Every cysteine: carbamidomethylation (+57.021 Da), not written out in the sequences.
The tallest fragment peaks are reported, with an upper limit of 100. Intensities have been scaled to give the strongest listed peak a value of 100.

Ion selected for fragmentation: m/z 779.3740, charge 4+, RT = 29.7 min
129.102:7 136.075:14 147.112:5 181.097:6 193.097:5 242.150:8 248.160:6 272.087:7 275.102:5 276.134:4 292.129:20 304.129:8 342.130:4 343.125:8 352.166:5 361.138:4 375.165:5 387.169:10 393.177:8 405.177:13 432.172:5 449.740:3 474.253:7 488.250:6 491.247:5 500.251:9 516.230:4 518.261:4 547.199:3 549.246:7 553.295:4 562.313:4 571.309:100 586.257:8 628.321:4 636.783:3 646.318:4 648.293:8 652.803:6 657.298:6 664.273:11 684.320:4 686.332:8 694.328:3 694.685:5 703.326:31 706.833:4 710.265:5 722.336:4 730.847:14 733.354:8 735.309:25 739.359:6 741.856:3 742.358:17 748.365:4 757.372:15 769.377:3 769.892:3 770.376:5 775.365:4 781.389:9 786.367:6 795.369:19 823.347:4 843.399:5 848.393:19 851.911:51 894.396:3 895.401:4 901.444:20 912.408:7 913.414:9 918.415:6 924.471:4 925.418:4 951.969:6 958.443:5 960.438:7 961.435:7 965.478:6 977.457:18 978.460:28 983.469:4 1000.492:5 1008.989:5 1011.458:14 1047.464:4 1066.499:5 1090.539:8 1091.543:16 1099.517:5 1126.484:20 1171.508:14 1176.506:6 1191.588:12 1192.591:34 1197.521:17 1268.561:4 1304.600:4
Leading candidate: IQKEEEPEN(deam)NTVIEGVKEESQPDENTK, 85%; alternatively IQKEEEPENN(deam)TVIEGVKEESQPDENTK, 10%
Positional isomers that this scan does not fully resolve.
Calculated monoisotopic mass: 3113.4524 Da
Intensity explained: 29%
Bonds covered: 17 of 26
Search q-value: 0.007
Organism: Saccharomyces cerevisiae
Fragment assignments (best match): y1-H2O = 129.102, y1 = 147.112, b2 = 242.150, y2 = 248.160, int PEN(deam) = 342.130, y6++ = 352.166, y4 = 491.247, int KEEE = 516.230, b11-H2O++ = 648.293, y11++ = 652.803, b11++ = 657.298, y6 = 703.326, b12++ = 706.833, y13-NH3++ = 722.336, y13++ = 730.847, b6-H2O = 739.359, b6 = 757.372, y14-H2O++ = 786.367, y14++ = 795.369, y15-NH3++ = 843.399, y15++ = 851.911, y16++ = 901.444, y8 = 918.415, y17++ = 951.969, y25+++ = 958.443, b8 = 983.469, y18++ = 1008.989, y9 = 1047.464, y19++ = 1066.499, y10 = 1176.506, y11 = 1304.600

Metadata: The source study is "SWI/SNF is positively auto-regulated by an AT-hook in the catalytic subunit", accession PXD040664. The sample was taken from Saccharomyces cerevisiae. Conditions of this sample: material: purified SWI/SNF complex bound to nucleosomes; treatment: BS3 crosslinking; dose: 115 uM BS3; time: 2 h crosslinking. Proteolysis: trypsin. Precursors were fragmented using HCD; instrument: LTQ Orbitrap Elite.